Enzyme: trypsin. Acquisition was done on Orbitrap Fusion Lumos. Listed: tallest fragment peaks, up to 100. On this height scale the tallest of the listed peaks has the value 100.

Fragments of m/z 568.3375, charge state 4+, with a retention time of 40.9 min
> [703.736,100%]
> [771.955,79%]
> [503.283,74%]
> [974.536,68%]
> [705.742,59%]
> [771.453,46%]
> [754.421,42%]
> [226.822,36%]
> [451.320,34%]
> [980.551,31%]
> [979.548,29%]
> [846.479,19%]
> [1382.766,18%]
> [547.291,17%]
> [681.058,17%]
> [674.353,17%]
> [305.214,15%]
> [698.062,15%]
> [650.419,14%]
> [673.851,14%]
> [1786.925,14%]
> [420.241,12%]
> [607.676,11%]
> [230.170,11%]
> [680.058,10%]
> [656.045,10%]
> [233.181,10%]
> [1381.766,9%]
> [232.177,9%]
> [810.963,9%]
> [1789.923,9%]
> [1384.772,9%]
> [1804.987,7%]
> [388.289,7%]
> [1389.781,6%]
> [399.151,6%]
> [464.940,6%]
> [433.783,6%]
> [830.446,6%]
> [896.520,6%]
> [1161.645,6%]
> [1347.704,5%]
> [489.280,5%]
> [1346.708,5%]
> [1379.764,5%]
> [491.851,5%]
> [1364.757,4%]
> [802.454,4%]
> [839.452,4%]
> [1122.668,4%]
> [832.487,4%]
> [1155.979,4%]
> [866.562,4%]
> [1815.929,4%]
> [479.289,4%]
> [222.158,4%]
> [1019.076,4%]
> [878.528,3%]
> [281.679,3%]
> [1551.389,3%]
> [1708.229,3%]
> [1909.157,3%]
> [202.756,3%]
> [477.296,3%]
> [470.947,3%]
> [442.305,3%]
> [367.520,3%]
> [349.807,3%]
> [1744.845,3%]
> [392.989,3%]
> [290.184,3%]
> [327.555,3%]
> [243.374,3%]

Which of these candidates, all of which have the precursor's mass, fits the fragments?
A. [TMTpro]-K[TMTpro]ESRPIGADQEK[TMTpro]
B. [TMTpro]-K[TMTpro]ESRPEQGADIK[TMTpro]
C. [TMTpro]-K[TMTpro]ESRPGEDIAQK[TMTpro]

Answer: C ([TMTpro]-K[TMTpro]ESRPGEDIAQK[TMTpro]). b and y ions matched in the spectrum: 5 for A, 5 for B and 12 for C.

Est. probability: 0.99
What each peak is: 281.68 -> y2-NH3 2+, 305.21 -> whole tag, 399.15 -> internal PGED, 433.78 -> b2 2+, 451.32 -> y1, 464.94 -> b7 3+, 477.30 -> b3 2+, 503.28 -> b8 3+, 650.42 -> y3, 754.42 -> b8 2+, 802.45 -> b9-NH3 2+, 810.96 -> b9 2+, 846.48 -> b10 2+, 866.56 -> b2, 878.53 -> y5, 1161.65 -> y8